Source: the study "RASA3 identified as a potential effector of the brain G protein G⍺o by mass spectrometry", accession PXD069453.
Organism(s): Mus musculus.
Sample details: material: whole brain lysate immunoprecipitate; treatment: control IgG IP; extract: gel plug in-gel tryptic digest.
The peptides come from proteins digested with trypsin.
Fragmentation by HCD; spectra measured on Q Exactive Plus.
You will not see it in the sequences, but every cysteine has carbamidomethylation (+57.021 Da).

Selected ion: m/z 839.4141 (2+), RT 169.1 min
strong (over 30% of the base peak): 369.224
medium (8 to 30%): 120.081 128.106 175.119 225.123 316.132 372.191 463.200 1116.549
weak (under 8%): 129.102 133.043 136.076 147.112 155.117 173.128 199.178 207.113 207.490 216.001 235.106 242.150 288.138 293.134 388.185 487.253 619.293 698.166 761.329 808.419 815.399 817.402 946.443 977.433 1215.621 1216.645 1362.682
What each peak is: F immonium (120.081) | a1 (128.106) | C(cam) immonium (133.043) | y1 (175.119) | a2 (288.138) | b2 (316.132) | y3 (369.224) | b3 (463.200) | b5 (619.293) | y7 (815.399) | y8 (946.443) | y10 (1116.549) | y11 (1215.621) | y12 (1362.682)
Top hit: [Acetyl]-LCFVGLMSMIDPPR
P(correct): 0.90
Mods: acetylation on the N-terminus
Chemical formula: C74H120N18O20S3
Calculated monoisotopic mass: 1676.8088 Da
Error: +2.9 ppm
Backbone bonds with an ion: 8 of 13
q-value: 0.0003